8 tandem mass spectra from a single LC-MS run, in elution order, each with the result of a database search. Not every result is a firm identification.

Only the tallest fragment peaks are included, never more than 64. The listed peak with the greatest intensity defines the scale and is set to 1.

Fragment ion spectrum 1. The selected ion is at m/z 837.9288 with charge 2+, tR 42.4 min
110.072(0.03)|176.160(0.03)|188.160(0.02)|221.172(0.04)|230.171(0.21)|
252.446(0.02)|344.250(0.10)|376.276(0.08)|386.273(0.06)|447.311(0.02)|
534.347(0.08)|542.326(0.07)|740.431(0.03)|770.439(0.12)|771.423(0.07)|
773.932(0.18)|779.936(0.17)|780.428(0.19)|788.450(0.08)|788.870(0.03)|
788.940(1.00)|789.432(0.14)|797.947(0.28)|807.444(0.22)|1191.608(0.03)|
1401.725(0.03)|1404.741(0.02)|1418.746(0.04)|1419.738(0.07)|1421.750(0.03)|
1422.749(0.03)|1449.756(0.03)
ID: (+229.16)-RSSLDGS(+79.97)ESAK(+229.16) - 90%
PTMs: a TMT 6/10/11-plex tag on the N-terminus, phosphorylation on S7 and a TMT 6/10/11-plex tag on K11
Chemical formula: C60[13C]8H118N17[15N]2O27P
Mass error: +2.3 ppm
Explained intensity: 55%
Bond coverage: 5 of 10
Measured neutral mass: 1673.843 Da
Residues the ladder does not order: S2-D5, G6-E8
Peak labels:
376.276 → y1
447.311 → y2
534.347 → y3
386.273 → b1
788.450 → b5
789.432 → y6-H3PO4
1191.608 → y10-H3PO4
542.326 → b3-H2O
770.439 → b5-H2O
771.423 → b5-NH3
788.940 → precursor-H3PO4^2
230.171 → intact tag

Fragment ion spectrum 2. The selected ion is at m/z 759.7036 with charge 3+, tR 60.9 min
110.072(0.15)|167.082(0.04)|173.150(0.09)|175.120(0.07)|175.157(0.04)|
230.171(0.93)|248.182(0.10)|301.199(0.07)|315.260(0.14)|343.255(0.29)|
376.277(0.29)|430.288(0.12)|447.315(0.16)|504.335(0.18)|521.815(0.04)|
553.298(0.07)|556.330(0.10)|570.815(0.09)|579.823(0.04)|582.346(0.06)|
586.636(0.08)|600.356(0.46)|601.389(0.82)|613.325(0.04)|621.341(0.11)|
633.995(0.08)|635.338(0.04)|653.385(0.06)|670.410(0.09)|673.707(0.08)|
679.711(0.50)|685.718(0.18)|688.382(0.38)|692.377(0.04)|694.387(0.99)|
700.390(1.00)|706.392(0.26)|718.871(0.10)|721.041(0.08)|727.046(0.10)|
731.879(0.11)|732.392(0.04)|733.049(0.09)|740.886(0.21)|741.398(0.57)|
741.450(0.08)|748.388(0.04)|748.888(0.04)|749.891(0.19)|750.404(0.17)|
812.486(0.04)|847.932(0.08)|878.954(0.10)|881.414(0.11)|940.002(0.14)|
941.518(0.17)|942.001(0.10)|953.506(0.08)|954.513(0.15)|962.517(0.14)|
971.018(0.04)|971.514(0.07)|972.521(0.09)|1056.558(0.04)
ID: (+229.16)-LSTS(+79.97)PATRDEAAS(+79.97)PGAK(+229.16) - 90%; else (+229.16)-LST(+79.97)SPATRDEAAS(+79.97)PGAK(+229.16) - 10%
PTMs: a TMT 6/10/11-plex tag on the N-terminus, phosphorylation on S4, phosphorylation on S13 and a TMT 6/10/11-plex tag on K17
Chemical formula: C84[13C]8H157N23[15N]2O37P2
Mass error: +1.5 ppm
Explained intensity: 39%
Bond coverage: 6 of 16
Measured neutral mass: 2276.089 Da
Residues the ladder does not order: T3-S13
Peak labels (first sequence):
376.277 → y1
447.315 → y2
504.335 → y3
601.389 → y4
301.199 → y4^2
343.255 → b1
430.288 → b2
670.410 → y5-H3PO4
741.450 → y6-H3PO4
812.486 → y7-H3PO4
1056.558 → y9-H3PO4
741.398 → y13-H3PO4^2
600.356 → b4-H3PO4
570.815 → b9-H3PO4^2
635.338 → b10-H3PO4^2
315.260 → a1
727.046 → precursor-H3PO4^3
230.171 → intact tag

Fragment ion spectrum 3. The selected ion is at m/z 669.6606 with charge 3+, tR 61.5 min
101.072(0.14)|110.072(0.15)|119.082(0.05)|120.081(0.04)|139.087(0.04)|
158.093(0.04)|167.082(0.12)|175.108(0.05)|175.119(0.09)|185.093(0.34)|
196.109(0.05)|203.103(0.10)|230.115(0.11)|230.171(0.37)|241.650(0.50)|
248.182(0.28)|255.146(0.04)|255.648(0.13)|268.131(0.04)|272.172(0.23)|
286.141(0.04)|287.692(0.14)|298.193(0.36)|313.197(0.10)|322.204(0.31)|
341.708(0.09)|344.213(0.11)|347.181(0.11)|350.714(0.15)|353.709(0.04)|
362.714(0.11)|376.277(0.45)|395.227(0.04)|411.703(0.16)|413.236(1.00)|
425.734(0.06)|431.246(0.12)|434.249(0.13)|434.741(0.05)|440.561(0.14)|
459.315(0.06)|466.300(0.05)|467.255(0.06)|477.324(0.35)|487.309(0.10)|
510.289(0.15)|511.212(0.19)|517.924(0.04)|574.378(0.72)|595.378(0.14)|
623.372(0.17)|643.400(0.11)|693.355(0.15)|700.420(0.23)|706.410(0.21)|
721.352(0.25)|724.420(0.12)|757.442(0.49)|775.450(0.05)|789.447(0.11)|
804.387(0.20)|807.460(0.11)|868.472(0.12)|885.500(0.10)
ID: (+229.16)-GGS(+79.97)PLTTTQGGS(+79.97)PTK(+229.16) - 99%
PTMs: a TMT 6/10/11-plex tag on the N-terminus, phosphorylation on S3, phosphorylation on S12 and a TMT 6/10/11-plex tag on K15
Chemical formula: C73[13C]8H139N19[15N]2O33P2
Mass error: +3.5 ppm
Explained intensity: 60%
Bond coverage: 6 of 14
Measured neutral mass: 2005.960 Da
Residues the ladder does not order: G1-G2, P4-L5, T6-S12
Peak labels:
376.277 → y1
477.324 → y2
574.378 → y3
287.692 → y3^2
344.213 → b2
511.212 → b3
721.352 → b5
459.315 → y2-H2O
643.400 → y4-H3PO4
322.204 → y4-H3PO4^2
700.420 → y5-H3PO4
350.714 → y5-H3PO4^2
757.442 → y6-H3PO4
885.500 → y7-H3PO4
413.236 → b3-H3PO4
510.289 → b4-H3PO4
623.372 → b5-H3PO4
724.420 → b6-H3PO4
804.387 → b6-H2O
693.355 → a5
175.108 → int. TT-CO
185.093 → int. TT-H2O
203.103 → int. TT
230.115 → int. TQ
101.072 → Imm-Q
230.171 → intact tag

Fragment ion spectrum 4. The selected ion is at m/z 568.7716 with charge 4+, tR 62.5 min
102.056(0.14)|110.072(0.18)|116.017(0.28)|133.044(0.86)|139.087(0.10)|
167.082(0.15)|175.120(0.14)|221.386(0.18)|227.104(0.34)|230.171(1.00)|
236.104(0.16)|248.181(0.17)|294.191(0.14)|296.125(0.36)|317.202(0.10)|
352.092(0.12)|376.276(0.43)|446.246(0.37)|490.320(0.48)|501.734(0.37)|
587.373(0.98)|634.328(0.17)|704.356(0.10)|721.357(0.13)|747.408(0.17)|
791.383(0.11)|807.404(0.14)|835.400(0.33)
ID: (+229.16)-SETSSNPSS(+79.97)PEIC(+57.02)PNK(+229.16) - 75%; else (+229.16)-SETSSNPS(+79.97)SPEIC(+57.02)PNK(+229.16) - 20%
Measured neutral mass: 2271.057 Da
Peak labels (first sequence):
376.276 → y1
490.320 → y2
587.373 → y3
294.191 → y3^2
747.408 → y4
317.202 → b1
446.246 → b2
634.328 → b4
721.357 → b5
835.400 → b6
807.404 → a6
227.104 → int. PE
352.092 → int. PSS(+79.97)
102.056 → Imm-E
133.044 → Imm-C(cam)
230.171 → intact tag

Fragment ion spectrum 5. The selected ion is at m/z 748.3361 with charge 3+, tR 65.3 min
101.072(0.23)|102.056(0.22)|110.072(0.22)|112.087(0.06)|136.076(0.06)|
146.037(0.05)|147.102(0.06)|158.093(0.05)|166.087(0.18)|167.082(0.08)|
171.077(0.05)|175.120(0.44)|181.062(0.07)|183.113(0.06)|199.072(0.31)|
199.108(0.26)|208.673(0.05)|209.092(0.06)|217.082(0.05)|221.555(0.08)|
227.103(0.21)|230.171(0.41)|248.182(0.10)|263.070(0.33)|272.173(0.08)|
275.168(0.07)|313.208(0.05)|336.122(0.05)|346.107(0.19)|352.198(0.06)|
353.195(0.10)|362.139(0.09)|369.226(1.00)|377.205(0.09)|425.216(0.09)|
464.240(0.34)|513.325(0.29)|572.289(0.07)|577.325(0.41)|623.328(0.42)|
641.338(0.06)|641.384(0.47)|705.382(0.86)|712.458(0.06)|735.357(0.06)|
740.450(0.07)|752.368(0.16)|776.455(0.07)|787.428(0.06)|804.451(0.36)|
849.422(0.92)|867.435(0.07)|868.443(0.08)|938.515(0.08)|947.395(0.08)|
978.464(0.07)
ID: (+229.16)-M(+15.99)SLQVM(+15.99)DTEPEGQS(+79.97)PPR - 99%
PTMs: a TMT 6/10/11-plex tag on the N-terminus, oxidation on M1, oxidation on M6 and phosphorylation on S14
Chemical formula: C86[13C]4H149N23[15N]O36PS2
Mass error: +0.7 ppm
Explained intensity: 81%
Bond coverage: 9 of 16
Measured neutral mass: 2241.986 Da
Residues the ladder does not order: M6-E9, P10-S14
Peak labels:
175.120 → y1
272.173 → y2
369.226 → y3
947.395 → y8
377.205 → b1
464.240 → b2
577.325 → b3
705.382 → b4
804.451 → b5
158.093 → y1-NH3
352.198 → y3-NH3
623.328 → y6-H3PO4
752.368 → y7-H3PO4
849.422 → y8-H3PO4
425.216 → y8-H3PO4^2
978.464 → y9-H3PO4
513.325 → b3-CH4SO
641.384 → b4-CH4SO
740.450 → b5-CH4SO
787.428 → b5-NH3
776.455 → a5
199.072 → int. DT-H2O
199.108 → int. EP-CO
209.092 → int. EP-H2O
217.082 → int. DT
227.103 → int. EP
263.070 → int. M(+15.99)D
362.139 → int. VM(+15.99)D
101.072 → Imm-Q
102.056 → Imm-E
112.087 → Imm-R-NH3
230.171 → intact tag

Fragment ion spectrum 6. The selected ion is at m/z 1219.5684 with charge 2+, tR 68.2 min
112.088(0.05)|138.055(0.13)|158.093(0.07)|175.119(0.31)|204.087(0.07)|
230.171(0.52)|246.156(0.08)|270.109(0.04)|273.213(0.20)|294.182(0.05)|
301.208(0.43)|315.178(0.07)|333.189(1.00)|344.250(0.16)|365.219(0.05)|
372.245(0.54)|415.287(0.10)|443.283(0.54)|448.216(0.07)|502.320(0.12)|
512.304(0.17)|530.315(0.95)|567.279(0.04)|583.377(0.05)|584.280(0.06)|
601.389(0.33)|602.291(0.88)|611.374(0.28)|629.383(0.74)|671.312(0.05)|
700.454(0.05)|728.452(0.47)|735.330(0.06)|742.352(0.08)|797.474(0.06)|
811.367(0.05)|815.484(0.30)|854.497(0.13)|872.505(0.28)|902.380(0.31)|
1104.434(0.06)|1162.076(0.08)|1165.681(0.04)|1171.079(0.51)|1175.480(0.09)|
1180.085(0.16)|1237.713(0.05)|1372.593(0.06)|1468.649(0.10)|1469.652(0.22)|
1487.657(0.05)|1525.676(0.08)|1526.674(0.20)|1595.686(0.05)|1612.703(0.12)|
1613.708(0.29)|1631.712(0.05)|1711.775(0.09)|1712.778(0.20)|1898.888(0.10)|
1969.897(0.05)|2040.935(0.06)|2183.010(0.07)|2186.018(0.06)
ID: (+229.16)-AAASVVSGPPVASDC(+57.02)AS(+79.97)PGDSAR - 99%
PTMs: a TMT 6/10/11-plex tag on the N-terminus, carbamidomethylation on C15 and phosphorylation on S17
Chemical formula: C94[13C]4H162N28[15N]O39PS
Mass error: +3.1 ppm
Explained intensity: 80%
Bond coverage: 14 of 22
Measured neutral mass: 2437.122 Da
Residues the ladder does not order: P9-V11, A12-S17, P18-G19
Peak labels:
175.119 → y1
246.156 → y2
333.189 → y3
448.216 → y4
602.291 → y6
301.208 → b1
372.245 → b2
443.283 → b3
530.315 → b4
629.383 → b5
728.452 → b6
815.484 → b7
872.505 → b8
1165.681 → b11
158.093 → y1-NH3
315.178 → y3-H2O
584.280 → y6-H2O
671.312 → y7-H3PO4
742.352 → y8-H3PO4
902.380 → y9-H3PO4
1104.434 → y11-H3PO4
1175.480 → y12-H3PO4
1468.649 → y15-H3PO4
1525.676 → y16-H3PO4
1612.703 → y17-H3PO4
1711.775 → y18-H3PO4
512.304 → b4-H2O
611.374 → b5-H2O
797.474 → b7-H2O
854.497 → b8-H2O
273.213 → a1
344.250 → a2
415.287 → a3
502.320 → a4
601.389 → a5
700.454 → a6
270.109 → int. PGD
294.182 → int. PPV
365.219 → int. PPVA
567.279 → int. PPVASD
112.088 → Imm-R-NH3
230.171 → intact tag

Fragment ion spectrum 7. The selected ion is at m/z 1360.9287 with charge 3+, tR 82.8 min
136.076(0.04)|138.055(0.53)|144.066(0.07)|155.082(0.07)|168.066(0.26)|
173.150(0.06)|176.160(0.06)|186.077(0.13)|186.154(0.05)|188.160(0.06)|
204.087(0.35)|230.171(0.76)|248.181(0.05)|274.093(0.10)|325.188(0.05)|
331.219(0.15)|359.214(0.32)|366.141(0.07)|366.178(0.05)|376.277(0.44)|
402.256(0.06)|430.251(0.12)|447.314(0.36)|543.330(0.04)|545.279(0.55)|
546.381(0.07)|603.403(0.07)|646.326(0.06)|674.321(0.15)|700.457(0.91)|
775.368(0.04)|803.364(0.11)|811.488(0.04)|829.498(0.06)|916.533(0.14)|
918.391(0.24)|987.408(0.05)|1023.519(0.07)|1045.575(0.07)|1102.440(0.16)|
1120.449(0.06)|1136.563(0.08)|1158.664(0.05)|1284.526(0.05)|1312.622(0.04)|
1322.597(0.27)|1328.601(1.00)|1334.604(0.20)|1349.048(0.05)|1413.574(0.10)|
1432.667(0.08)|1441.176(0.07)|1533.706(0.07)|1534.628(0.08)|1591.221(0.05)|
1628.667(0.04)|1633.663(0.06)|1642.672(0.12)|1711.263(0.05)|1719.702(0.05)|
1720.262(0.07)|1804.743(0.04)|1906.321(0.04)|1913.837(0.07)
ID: (+229.16)-EADEEDS(+79.97)DEETSYPERSEQEEELESEPGVAK(+229.16) - 30%; else (+229.16)-EADEEDSDEETS(+79.97)YPERSEQEEELESEPGVAK(+229.16) - 25%; else (+229.16)-EADEEDSDEET(+79.97)SYPERSEQEEELESEPGVAK(+229.16) - 25%; else (+229.16)-EADEEDSDEETSY(+79.97)PERSEQEEELESEPGVAK(+229.16) - 15%
Measured neutral mass: 4079.764 Da
Peak labels (first sequence):
376.277 → y1
447.314 → y2
546.381 → y3
603.403 → y4
700.457 → y5
829.498 → y6
916.533 → y7
1045.575 → y8
1158.664 → y9
1023.519 → y16^2
1136.563 → y18^2
1441.176 → y23^2
359.214 → b1
430.251 → b2
545.279 → b3
674.321 → b4
803.364 → b5
918.391 → b6
811.488 → y6-H2O
1432.667 → y23-NH3^2
987.408 → b7-H3PO4
1102.440 → b8-H3PO4
331.219 → a1
402.256 → a2
646.326 → a4
775.368 → a5
155.082 → int. PG
325.188 → int. PGVA
136.076 → Imm-Y
230.171 → intact tag

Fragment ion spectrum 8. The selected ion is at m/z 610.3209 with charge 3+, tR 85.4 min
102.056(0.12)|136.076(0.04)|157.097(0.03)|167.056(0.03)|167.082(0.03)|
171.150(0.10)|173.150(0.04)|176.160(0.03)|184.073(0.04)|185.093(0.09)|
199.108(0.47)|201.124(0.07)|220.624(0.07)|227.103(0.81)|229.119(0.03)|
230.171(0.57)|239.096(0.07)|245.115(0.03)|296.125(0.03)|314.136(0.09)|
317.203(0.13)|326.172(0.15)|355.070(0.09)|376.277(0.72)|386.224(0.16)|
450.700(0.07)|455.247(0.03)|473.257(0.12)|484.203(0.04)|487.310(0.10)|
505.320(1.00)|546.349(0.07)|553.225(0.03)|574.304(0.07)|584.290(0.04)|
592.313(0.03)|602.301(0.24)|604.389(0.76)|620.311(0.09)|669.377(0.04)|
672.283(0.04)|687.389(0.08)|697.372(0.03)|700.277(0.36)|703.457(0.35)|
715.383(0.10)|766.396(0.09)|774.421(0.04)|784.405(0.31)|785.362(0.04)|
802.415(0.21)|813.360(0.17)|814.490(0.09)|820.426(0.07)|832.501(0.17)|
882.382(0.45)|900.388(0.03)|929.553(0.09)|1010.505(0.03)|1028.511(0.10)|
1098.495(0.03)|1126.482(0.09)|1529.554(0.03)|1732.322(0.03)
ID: (+229.16)-SS(+79.97)SELSPEVVEK(+229.16) - 95%
PTMs: a TMT 6/10/11-plex tag on the N-terminus, phosphorylation on S2 and a TMT 6/10/11-plex tag on K12
Chemical formula: C70[13C]8H132N15[15N]2O30P
Mass error: +7.4 ppm
Explained intensity: 83%
Bond coverage: 10 of 11
Measured neutral mass: 1827.941 Da
Residues the ladder does not order: S3-E4
Peak labels:
376.277 → y1
505.320 → y2
604.389 → y3
703.457 → y4
832.501 → y5
929.553 → y6
317.203 → b1
484.203 → b2
700.277 → b4
813.360 → b5
900.388 → b6
1126.482 → b8
487.310 → y2-H2O
814.490 → y5-H2O
386.224 → b2-H3PO4
473.257 → b3-H3PO4
553.225 → b3-H2O
602.301 → b4-H3PO4
715.383 → b5-H3PO4
802.415 → b6-H3PO4
882.382 → b6-H2O
1028.511 → b8-H3PO4
672.283 → a4
785.362 → a5
1098.495 → a8
157.097 → int. SP-CO
167.082 → int. SP-H2O
185.093 → int. SP
199.108 → int. PE-CO
201.124 → int. LS
227.103 → int. PE
229.119 → int. EV
296.125 → int. SPE-H2O
314.136 → int. SPE
326.172 → int. PEV
102.056 → Imm-E
230.171 → intact tag

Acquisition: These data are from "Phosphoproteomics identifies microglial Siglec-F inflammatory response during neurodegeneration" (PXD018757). The biological material was derived from Mus musculus. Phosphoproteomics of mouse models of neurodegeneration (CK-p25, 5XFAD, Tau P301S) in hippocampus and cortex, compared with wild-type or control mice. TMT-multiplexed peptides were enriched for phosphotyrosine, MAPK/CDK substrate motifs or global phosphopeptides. Conditions of this sample: method: TMT labelled, phosphopeptide enrichment, LC-MS/MS. Digest: trypsin. Spectra were acquired by HCD fragmentation.